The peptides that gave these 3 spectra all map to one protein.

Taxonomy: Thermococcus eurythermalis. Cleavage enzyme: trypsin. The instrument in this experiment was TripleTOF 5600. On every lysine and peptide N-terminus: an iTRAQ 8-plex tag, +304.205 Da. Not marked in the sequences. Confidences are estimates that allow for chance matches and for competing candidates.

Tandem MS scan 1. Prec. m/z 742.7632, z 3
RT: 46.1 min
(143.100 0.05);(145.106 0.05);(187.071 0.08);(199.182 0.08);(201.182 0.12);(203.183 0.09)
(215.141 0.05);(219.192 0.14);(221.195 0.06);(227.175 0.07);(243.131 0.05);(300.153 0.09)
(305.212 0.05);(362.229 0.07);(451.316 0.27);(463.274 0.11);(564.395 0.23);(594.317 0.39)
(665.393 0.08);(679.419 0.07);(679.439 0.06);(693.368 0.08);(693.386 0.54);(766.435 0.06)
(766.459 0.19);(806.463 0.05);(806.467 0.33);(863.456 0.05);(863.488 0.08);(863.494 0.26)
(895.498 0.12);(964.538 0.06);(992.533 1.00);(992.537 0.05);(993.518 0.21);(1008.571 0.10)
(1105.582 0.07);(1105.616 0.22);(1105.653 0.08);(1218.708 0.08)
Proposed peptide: GTMVLGEILLESDLK
Conf.: firm, 99%
Runners-up: none in contention
Explained peaks:
(143.100 0.05) <unassigned>;(145.106 0.05) <unassigned>;(187.071 0.08) <GE internal>;(199.182 0.08) <unassigned>;(201.182 0.12) <unassigned>;(203.183 0.09) <unassigned>
(215.141 0.05) <unassigned>;(219.192 0.14) <unassigned>;(221.195 0.06) <unassigned>;(227.175 0.07) <IL internal>;(243.131 0.05) <EI internal>;(300.153 0.09) <LGE internal>
(305.212 0.05) <whole tag>;(362.229 0.07) <b1>;(451.316 0.27) <y1>;(463.274 0.11) <b2>;(564.395 0.23) <y2>;(594.317 0.39) <b3>
(665.393 0.08) <a4>;(679.419 0.07) <unassigned>;(679.439 0.06) <y3>;(693.368 0.08) <unassigned>;(693.386 0.54) <b4>;(766.435 0.06) <unassigned>
(766.459 0.19) <y4>;(806.463 0.05) <unassigned>;(806.467 0.33) <b5>;(863.456 0.05) <unassigned>;(863.488 0.08) <unassigned>;(863.494 0.26) <b6>
(895.498 0.12) <y5>;(964.538 0.06) <a7>;(992.533 1.00) <unassigned>;(992.537 0.05) <b7>;(993.518 0.21) <unassigned>;(1008.571 0.10) <y6>
(1105.582 0.07) <unassigned>;(1105.616 0.22) <b8>;(1105.653 0.08) <unassigned>;(1218.708 0.08) <b9>

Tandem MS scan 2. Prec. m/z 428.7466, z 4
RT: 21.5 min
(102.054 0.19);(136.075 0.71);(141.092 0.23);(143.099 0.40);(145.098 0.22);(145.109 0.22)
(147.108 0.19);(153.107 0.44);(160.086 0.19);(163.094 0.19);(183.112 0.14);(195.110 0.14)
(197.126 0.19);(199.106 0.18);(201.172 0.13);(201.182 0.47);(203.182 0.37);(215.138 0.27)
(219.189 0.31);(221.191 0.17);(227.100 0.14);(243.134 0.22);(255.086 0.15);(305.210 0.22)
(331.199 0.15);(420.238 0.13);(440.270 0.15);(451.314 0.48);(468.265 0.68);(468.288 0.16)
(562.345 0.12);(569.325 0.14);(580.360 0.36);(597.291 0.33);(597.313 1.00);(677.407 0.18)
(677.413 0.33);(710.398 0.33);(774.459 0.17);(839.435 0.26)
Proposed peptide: YEIEVPPEK
Conf.: firm, 99%
Runners-up: none in contention
Explained peaks:
(102.054 0.19) <Imm-E>;(136.075 0.71) <Imm-Y>;(141.092 0.23) <unassigned>;(143.099 0.40) <unassigned>;(145.098 0.22) <unassigned>;(145.109 0.22) <unassigned>
(147.108 0.19) <unassigned>;(153.107 0.44) <unassigned>;(160.086 0.19) <unassigned>;(163.094 0.19) <unassigned>;(183.112 0.14) <unassigned>;(195.110 0.14) <unassigned>
(197.126 0.19) <unassigned>;(199.106 0.18) <unassigned>;(201.172 0.13) <unassigned>;(201.182 0.47) <unassigned>;(203.182 0.37) <unassigned>;(215.138 0.27) <unassigned>
(219.189 0.31) <unassigned>;(221.191 0.17) <unassigned>;(227.100 0.14) <unassigned>;(243.134 0.22) <unassigned>;(255.086 0.15) <unassigned>;(305.210 0.22) <whole tag>
(331.199 0.15) <unassigned>;(420.238 0.13) <unassigned>;(440.270 0.15) <unassigned>;(451.314 0.48) <y1>;(468.265 0.68) <unassigned>;(468.288 0.16) <unassigned>
(562.345 0.12) <y2-H2O>;(569.325 0.14) <a2>;(580.360 0.36) <y2>;(597.291 0.33) <unassigned>;(597.313 1.00) <b2>;(677.407 0.18) <unassigned>
(677.413 0.33) <y3>;(710.398 0.33) <b3>;(774.459 0.17) <y4>;(839.435 0.26) <b4>

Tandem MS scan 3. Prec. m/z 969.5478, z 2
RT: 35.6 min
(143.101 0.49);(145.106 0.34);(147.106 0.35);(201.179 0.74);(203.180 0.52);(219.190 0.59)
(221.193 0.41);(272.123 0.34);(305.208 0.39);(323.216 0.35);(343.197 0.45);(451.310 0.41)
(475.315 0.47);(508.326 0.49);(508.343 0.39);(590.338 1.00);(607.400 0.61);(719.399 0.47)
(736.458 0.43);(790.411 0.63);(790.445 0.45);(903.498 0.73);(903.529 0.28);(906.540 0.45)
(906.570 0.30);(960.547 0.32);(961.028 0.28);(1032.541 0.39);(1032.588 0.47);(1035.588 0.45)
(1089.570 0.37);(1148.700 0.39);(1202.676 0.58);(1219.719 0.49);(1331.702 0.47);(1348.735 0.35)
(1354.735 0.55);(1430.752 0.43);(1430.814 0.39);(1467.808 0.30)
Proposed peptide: GLDEALEGLEVGK
Conf.: firm, 99%
Runners-up: none in contention
Explained peaks:
(143.101 0.49) <unassigned>;(145.106 0.34) <unassigned>;(147.106 0.35) <unassigned>;(201.179 0.74) <unassigned>;(203.180 0.52) <unassigned>;(219.190 0.59) <unassigned>
(221.193 0.41) <unassigned>;(272.123 0.34) <unassigned>;(305.208 0.39) <unassigned>;(323.216 0.35) <unassigned>;(343.197 0.45) <unassigned>;(451.310 0.41) <y1>
(475.315 0.47) <b2>;(508.326 0.49) <unassigned>;(508.343 0.39) <y2>;(590.338 1.00) <b3>;(607.400 0.61) <y3>;(719.399 0.47) <b4>
(736.458 0.43) <y4>;(790.411 0.63) <b5>;(790.445 0.45) <unassigned>;(903.498 0.73) <b6>;(903.529 0.28) <unassigned>;(906.540 0.45) <unassigned>
(906.570 0.30) <y6>;(960.547 0.32) <precursor-H2O²⁺>;(961.028 0.28) <precursor-NH3²⁺>;(1032.541 0.39) <b7>;(1032.588 0.47) <unassigned>;(1035.588 0.45) <y7>
(1089.570 0.37) <b8>;(1148.700 0.39) <y8>;(1202.676 0.58) <b9>;(1219.719 0.49) <y9>;(1331.702 0.47) <b10>;(1348.735 0.35) <unassigned>
(1354.735 0.55) <unassigned>;(1430.752 0.43) <b11>;(1430.814 0.39) <unassigned>;(1467.808 0.30) <unassigned>

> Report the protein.
peptidylprolyl isomerase (TEU_09480, A0A097QVP8).

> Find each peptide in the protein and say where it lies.
GLDEALEGLEVGK (60-72), YEIEVPPEK (74-82), GTMVLGEILLESDLK (204-218).

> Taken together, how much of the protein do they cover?
Residues covered: 37; residues in the protein: 344; coverage: 11%.